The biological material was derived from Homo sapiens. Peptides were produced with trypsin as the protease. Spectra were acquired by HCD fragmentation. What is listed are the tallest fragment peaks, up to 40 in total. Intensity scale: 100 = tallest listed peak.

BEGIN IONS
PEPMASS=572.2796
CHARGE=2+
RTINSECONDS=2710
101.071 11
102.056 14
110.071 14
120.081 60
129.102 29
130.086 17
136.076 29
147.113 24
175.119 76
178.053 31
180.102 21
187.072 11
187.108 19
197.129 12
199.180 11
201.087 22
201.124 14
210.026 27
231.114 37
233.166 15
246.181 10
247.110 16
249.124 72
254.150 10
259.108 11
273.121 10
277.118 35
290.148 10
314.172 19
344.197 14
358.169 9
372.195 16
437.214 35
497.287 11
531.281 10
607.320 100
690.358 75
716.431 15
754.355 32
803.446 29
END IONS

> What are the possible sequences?
EFIM(+15.99)GLFDR
Est. probability: 0.99

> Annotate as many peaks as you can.
607.320: y_5
175.119: y_1
690.358: y_6-CH4SO
249.124: a_2
120.081: imm. F
437.214: y_3
277.118: b_2
754.355: y_6
803.446: y_7-CH4SO
372.195: b_3-H2O
102.056: a_1
259.108: b_2-H2O
273.121: y_2-NH3
290.148: y_2

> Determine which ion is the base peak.
That's y_5 at m/z 607.320, in other words the last 5 residues (GLFDR), charge 1+.

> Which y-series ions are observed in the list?
y1, y2, y3, y5 and y6.

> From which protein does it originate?
Dynein axonemal heavy chain 7 (DNAH7, Q8WXX0), residues 1780 to 1788.

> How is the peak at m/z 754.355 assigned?
m/z 754.355 is labelled y_6, which refers to the last 6 residues (MGLFDR), charge 1+.